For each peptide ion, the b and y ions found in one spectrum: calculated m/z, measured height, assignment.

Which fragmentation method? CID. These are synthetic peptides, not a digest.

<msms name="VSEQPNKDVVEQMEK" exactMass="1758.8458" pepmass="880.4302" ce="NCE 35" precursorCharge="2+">
<mz_array>276.155 316.150 407.196 444.209 499.251 535.254 541.262 548.785 610.303 613.307 655.305 658.829 664.297 677.336 722.859 742.856 763.365 783.400 787.380 807.377 830.896 862.434 898.427 977.461 997.495 1096.563 1105.556 1219.599 1225.606 1316.651 1353.664 1484.705 1613.748</mz_array>
<intensity_array>0.03 0.02 0.11 0.08 0.02 0.17 0.02 0.02 0.03 0.05 0.03 0.25 0.31 0.10 0.14 0.03 0.21 0.09 0.19 0.06 0.32 0.56 0.10 0.26 0.17 0.24 0.10 0.08 0.21 1.00 0.09 0.08 0.07</intensity_array>
<label>"y2" "b3" "y3" "b4" "b9(2+)" "y4" "b5" "b10(2+)" "y10(2+)" "b11(2+)" "b6" "y11(2+)" "y5" "b12(2+)" "y12(2+)" "b13(2+)" "y6" "b7" "y13(2+)" "b14(2+)" "y14(2+)" "y7" "b8" "y8" "b9" "b10" "y9" "y10" "b11" "y11" "b12" "b13" "b14"</label>
</msms>

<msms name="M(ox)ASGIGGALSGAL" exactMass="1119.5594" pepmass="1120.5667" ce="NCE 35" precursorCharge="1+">
<mz_array>460.277 476.217 531.314 533.239 588.335 645.357 661.297 758.441 774.381 815.462 861.413 902.494 918.435 973.531 989.472</mz_array>
<intensity_array>0.02 0.01 0.01 0.01 0.04 0.16 0.09 0.05 0.20 0.16 0.22 0.17 0.13 0.02 1.00</intensity_array>
<label>"y5" "b5" "y6" "b6" "y7" "y8" "b8" "y9" "b9" "y10" "b10" "y11" "b11" "y12" "b12"</label>
</msms>

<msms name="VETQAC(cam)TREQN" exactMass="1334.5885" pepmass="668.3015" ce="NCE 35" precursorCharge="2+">
<mz_array>229.118 330.166 390.162 439.693 458.225 473.724 503.722 529.262 538.245 546.263 554.246 602.275 618.767 647.311 790.340 807.341 878.378 946.441 1006.437 1075.484 1107.485</mz_array>
<intensity_array>0.07 0.02 0.11 0.06 0.07 0.03 0.04 0.23 0.06 0.51 0.77 1.00 0.12 0.24 0.20 0.31 0.24 0.22 0.14 0.29 0.05</intensity_array>
<label>"b2" "b3" "y3" "y7(2+)" "b4" "b8(2+)" "y8(2+)" "b5" "b9(2+)" "y4" "y9(2+)" "b10(2+)" "y10(2+)" "y5" "b7" "y6" "y7" "b8" "y8" "b9" "y9"</label>
</msms>

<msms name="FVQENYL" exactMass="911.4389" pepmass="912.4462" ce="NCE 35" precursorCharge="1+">
<mz_array>375.203 504.245 538.251 618.288 666.309 765.378 781.352</mz_array>
<intensity_array>0.04 0.08 0.02 0.21 0.14 0.04 1.00</intensity_array>
<label>"b3" "b4" "y4" "b5" "y5" "y6" "b6"</label>
</msms>

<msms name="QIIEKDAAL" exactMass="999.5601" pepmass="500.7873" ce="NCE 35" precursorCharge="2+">
<mz_array>203.139 242.150 274.176 355.234 380.216 389.203 399.721 435.240 484.277 517.298 612.372 646.341 759.425 798.436 869.473</mz_array>
<intensity_array>0.20 0.28 0.03 0.12 0.80 0.03 0.02 0.33 0.08 0.67 0.02 1.00 0.97 0.07 0.17</intensity_array>
<label>"y2" "b2" "y3" "b3" "y7(2+)" "y4" "b7(2+)" "b8(2+)" "b4" "y5" "b5" "y6" "y7" "b7" "b8"</label>
</msms>